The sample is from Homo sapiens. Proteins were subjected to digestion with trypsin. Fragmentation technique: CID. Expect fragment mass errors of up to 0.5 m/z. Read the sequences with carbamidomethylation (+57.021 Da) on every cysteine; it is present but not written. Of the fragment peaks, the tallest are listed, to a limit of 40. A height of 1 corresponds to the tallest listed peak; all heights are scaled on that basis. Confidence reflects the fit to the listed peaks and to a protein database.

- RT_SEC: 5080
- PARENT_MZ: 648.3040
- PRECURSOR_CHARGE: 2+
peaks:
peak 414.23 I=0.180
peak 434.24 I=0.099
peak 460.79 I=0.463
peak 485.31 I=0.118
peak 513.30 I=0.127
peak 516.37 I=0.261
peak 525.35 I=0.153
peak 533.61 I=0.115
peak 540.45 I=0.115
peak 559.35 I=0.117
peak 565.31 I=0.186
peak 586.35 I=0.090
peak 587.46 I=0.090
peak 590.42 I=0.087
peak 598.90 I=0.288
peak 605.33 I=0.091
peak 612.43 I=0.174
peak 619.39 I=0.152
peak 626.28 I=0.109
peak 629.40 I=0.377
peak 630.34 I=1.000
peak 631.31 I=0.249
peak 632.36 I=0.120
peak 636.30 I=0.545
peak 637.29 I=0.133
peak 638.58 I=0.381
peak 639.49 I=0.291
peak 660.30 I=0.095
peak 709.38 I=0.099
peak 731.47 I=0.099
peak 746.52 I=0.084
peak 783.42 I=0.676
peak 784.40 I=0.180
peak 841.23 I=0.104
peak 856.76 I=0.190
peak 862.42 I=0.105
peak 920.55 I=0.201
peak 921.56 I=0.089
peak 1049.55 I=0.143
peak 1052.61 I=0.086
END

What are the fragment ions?
y6 783.42, y5 636.30, y7++ 460.79, y9++ 598.90, y7 920.55, y4 565.31, y6 13C 784.40, y8++ 525.35, y8 1049.55, y5 13C 637.29, b4 513.30, a4 485.31, b7 862.42, b6 731.47, y3 434.24, b5 660.30, y7 13C 921.56

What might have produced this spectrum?
VFEHFAMMQR (prob. 99%)

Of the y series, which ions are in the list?
y3, y4, y5, y6, y7, y8 and y9.

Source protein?
Vitronectin (VTN, P04004), residues 301 to 310.

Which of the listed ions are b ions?
b4, b5, b6 and b7.